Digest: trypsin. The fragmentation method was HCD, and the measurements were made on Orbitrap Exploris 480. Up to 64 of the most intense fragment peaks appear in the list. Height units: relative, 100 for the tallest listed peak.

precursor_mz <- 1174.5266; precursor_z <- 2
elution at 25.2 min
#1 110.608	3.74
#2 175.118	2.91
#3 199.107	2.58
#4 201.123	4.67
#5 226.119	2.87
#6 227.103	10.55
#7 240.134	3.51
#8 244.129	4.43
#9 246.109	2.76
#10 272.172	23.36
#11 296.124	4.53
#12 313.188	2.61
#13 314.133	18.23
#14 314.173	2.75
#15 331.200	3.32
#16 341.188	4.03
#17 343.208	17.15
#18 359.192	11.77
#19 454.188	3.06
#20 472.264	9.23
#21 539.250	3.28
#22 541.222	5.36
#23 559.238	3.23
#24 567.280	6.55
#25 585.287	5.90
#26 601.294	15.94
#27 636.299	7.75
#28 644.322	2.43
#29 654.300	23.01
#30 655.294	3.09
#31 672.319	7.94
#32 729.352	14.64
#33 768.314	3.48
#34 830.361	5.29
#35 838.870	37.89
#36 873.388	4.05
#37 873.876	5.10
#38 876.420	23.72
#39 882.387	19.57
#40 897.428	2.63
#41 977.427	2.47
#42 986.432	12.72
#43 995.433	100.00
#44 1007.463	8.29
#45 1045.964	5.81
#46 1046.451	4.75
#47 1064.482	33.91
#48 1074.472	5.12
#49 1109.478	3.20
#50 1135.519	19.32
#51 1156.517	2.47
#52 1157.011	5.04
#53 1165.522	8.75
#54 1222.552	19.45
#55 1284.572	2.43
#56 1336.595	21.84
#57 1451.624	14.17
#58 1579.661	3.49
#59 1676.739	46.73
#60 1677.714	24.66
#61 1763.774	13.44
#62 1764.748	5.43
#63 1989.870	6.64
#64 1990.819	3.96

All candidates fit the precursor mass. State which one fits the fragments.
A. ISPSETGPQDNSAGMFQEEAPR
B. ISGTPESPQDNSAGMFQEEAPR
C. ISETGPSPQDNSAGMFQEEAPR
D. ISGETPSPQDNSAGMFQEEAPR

Answer: B

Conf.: 0.99
Fragment assignments:
ion	m/z
y1	175.118
internal TP	199.107
b2	201.123
internal PQ	226.119
internal PE	227.103
b3-H2O	240.134
internal SGT	246.109
y2	272.172
internal PES-H2O	296.124
internal PES	314.133
a4	331.200
y3	343.208
b4	359.192
b6-H2O	567.280
b6	585.287
y5	601.294
a7	644.322
b7	672.319
y6	729.352
y15-NH3 2+	830.361
y15 2+	838.870
y16-H2O 2+	873.388
y16-NH3 2+	873.876
y7	876.420
y16 2+	882.387
b9	897.428
y18-H2O 2+	986.432
y18 2+	995.433
y8	1007.463
y19 2+	1045.964
y9	1064.482
y20 2+	1074.472
b11-NH3	1109.478
y10	1135.519
parent-H2O 2+	1165.522
y11	1222.552
b13	1284.572
y12	1336.595
y13	1451.624
y15	1676.739
y16	1763.774
y18	1989.870